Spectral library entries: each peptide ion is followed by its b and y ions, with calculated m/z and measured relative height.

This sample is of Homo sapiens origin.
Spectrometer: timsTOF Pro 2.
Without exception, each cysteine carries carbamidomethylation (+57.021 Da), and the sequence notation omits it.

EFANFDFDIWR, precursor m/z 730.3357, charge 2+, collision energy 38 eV
    348.155  0.62 [b3]
    462.198  0.60 [b4]
    474.282  0.45 [y3]
    589.309  1.00 [y4]
    736.378  0.51 [y5]
    851.405  0.60 [y6]
    998.473  0.50 [y7]
    1112.516  0.42 [y8]
    1183.553  0.34 [y9]

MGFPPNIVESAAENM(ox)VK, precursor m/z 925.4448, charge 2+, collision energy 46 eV
    336.138  0.42 [b3]
    433.190  0.61 [b4]
    507.260  0.59 [y4]
    636.302  0.30 [y5]
    644.286  1.00 [b6]
    707.339  0.33 [y6]
    757.370  0.43 [b7]
    778.376  0.56 [y7]
    856.439  0.44 [b8]
    865.408  0.19 [y8]
    985.481  0.14 [b9]
    994.451  0.57 [y9]
    1093.519  0.47 [y10]
    1206.604  0.44 [y11]
    1417.699  0.39 [y13]
    1514.752  0.31 [y14]
    1604.708  0.20 [b15]

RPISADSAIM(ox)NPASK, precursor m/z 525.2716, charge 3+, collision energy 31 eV
    234.145  0.80 [y2]
    305.182  0.39 [y3]
    367.245  0.33 [b3]
    388.702  0.58 [y7++]
    402.235  0.68 [y4]
    424.221  0.51 [y8++]
    454.277  0.33 [b4]
    456.251  0.39 [b9++]
    516.278  0.52 [y5]
    525.314  1.00 [b5]
    586.790  0.33 [b11++]
    640.341  0.74 [b6]
    663.313  0.42 [y6]
    709.353  0.30 [y14++]
    727.373  0.49 [b7]
    776.397  0.41 [y7]
    798.410  0.42 [b8]
    847.434  0.38 [y8]
    911.495  0.44 [b9]
    934.466  0.30 [y9]
    1049.493  0.36 [y10]
    1172.573  0.35 [b11]

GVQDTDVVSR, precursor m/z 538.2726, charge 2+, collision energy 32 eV
    262.151  0.29 [y2]
    285.156  0.25 [b3]
    361.219  0.27 [y3]
    460.288  0.47 [y4]
    501.230  0.43 [b5]
    575.315  0.18 [y5]
    616.257  0.28 [b6]
    676.362  0.29 [y6]
    715.326  0.12 [b7]
    791.389  1.00 [y7]
    901.426  0.31 [b9]
    919.448  0.46 [y8]